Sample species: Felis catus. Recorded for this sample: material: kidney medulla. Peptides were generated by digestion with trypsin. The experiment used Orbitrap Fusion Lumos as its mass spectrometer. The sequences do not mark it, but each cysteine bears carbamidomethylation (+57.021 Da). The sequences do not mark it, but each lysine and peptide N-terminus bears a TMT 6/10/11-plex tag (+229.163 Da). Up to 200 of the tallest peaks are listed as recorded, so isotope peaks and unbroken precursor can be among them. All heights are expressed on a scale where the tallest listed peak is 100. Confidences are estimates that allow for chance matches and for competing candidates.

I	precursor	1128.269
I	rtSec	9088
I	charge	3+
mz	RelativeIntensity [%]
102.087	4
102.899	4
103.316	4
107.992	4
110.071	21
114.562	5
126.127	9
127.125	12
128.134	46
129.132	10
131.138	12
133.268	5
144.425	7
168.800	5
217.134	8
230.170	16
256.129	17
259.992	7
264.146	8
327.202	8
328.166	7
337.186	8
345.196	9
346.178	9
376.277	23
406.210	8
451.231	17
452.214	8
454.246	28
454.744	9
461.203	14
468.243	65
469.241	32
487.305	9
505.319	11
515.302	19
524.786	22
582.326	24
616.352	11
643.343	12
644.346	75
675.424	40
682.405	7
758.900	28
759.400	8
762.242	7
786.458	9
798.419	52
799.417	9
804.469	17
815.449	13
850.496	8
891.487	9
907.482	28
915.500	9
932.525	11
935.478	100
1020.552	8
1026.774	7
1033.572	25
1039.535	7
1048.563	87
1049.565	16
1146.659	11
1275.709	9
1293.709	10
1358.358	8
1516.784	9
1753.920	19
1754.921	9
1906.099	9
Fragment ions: 376.28 = y1+ +K, 505.32 = y2+ +E, 675.42 = y4+ +GL, 804.47 = y5+ +E, 932.53 = y6+ +Q, 1033.57 = y7+ +T, 1146.66 = y8+ +L, 1753.92 = y13+, 345.20 = b1+ +D, 515.30 = b3+ +GI, 644.35 = b4+ +E, 798.42 = b6+ +PG, 935.48 = b7+ +H, 468.24 = b7++, 1048.56 = b8+ +I, 524.79 = b8++, 1516.78 = b13+, 758.90 = b13++, 815.45 = b14++ +I, 786.46 = y5-H2O+, 915.50 = y6-NH3+, 1275.71 = y9-H2O+, 643.34 = b11-H2O++, 487.31 = a3+, 616.35 = a4+, 907.48 = a7+, 256.13 = int(PGT), 327.20 = int(VNI), 328.17 = int(PFT-H2O), 346.18 = int(PFT), 461.20 = int(PFTD), 469.24 = int(PGTVN), 582.33 = int(PGTVNI), 110.07 = imm. H, 230.17 = intact tag, 126.13 = reporter, 127.13 = reporter, 128.13 = reporter, 129.13 = reporter, 131.14 = reporter, 759.40 = b13++ iso1, 799.42 = b6+ iso1, 1049.57 = b8+ iso1, 1754.92 = y13+ iso1
Best hit: DGIEPGHIPGTVNIPFTDFLTQEGLEK, 99%
Calculated mass: 3381.7862 Da | Explained intensity: 82% | Cleavages seen: 15 of 26 | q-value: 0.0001 | Observed mass: 3381.785 Da | Order not shown by the fragments: G2-I3, P5-G6, P9-N13, P15-F19, G24-L25